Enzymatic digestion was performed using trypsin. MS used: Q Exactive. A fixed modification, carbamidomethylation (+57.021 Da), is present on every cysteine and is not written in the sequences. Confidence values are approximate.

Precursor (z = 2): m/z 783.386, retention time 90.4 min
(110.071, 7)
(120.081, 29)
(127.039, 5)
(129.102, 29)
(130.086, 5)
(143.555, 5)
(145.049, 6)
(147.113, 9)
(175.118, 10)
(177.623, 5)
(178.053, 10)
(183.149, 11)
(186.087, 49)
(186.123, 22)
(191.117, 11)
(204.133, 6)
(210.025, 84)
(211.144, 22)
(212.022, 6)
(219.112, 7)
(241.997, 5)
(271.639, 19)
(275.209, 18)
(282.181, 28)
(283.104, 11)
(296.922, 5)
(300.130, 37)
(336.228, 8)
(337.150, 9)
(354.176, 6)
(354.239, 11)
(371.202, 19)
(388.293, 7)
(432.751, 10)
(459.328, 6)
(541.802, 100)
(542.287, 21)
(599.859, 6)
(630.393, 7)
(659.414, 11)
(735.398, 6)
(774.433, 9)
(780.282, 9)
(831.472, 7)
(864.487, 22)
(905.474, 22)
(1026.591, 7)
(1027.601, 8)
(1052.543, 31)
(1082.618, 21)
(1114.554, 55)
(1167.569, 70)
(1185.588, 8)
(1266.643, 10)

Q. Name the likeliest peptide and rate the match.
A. ANNVDFMDAEALKK - 99%

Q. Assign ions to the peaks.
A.
147.113,y1
275.209,y2
388.293,y3
459.328,y4
659.414,y6
774.433,y7
905.474,y8
1052.543,y9
1167.569,y10
1266.643,y11
186.087,b2
300.130,b3
129.102,y1-H2O
130.086,y1-NH3
283.104,b3-NH3
120.081,imm(F)

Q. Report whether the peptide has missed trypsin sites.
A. No cut occurred after K13, so the count is 1.